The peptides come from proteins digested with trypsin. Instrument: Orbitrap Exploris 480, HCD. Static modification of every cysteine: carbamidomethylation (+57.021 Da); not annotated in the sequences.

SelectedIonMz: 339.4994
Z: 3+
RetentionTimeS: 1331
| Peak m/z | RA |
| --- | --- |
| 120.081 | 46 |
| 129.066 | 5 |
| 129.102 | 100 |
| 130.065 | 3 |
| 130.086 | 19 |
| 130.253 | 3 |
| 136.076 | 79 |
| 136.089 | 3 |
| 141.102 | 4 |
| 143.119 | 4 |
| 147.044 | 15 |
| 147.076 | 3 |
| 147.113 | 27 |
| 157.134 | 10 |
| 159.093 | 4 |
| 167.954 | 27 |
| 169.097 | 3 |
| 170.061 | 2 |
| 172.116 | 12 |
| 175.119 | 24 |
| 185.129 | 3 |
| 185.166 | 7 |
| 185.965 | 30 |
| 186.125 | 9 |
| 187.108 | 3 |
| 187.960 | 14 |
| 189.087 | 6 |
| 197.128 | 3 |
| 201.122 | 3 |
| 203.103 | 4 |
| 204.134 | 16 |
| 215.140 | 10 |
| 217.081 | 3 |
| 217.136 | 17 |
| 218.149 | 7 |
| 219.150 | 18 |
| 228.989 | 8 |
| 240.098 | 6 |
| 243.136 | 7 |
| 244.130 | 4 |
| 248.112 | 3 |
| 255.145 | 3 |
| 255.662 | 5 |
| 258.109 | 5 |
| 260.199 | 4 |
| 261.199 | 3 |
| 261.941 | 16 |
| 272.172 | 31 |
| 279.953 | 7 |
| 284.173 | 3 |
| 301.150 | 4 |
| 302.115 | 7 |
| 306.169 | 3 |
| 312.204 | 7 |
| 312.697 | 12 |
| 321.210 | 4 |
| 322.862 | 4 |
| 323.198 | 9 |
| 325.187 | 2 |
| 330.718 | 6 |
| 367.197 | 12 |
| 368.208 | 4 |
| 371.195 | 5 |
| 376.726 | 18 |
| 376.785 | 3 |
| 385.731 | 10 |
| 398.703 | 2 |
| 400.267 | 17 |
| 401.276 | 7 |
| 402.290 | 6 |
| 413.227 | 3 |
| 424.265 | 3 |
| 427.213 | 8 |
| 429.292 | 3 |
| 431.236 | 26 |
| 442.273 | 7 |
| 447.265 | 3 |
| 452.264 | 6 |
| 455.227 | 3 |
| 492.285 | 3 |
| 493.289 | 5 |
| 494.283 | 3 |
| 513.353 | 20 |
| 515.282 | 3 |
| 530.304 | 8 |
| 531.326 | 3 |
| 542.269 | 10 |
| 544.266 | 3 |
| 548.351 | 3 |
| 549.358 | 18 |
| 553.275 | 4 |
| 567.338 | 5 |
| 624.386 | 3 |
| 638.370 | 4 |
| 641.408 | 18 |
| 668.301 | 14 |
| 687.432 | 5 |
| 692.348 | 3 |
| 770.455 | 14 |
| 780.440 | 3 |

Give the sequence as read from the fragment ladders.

The precursor ion at m/z 339.4994 carries charge 3+, so its neutral mass is 1015.476 Da.

y series (read from the C-terminus; start 19.018, water plus a proton):
y1 147.113: +128.095 = K
y2 204.134: +57.021 = G
y3 367.197: +163.063 = Y
y4 553.275: +186.078 = W
y5 668.301: +115.026 = D
How far from the last y ion to MH+? 348.18 = a gap, left open

Combined: [gap 348.18]DWYGK. These steps give only the mass of each gap.

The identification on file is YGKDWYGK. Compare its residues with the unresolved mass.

348.18: YGK, 348.180 by calculation
The whole peptide comes to 1015.476 Da, against 1015.476 measured.

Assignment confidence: 0.99
Ions assigned:
ion	m/z
y1-H2O	129.10
y1-NH3	130.09
Y immonium	136.08
y1	147.11
W immonium	159.09
y2-H2O	186.13
y2-NH3	187.11
y2	204.13
y3	367.20
y6²⁺	398.70
y7²⁺	427.21
y4	553.28
y5	668.30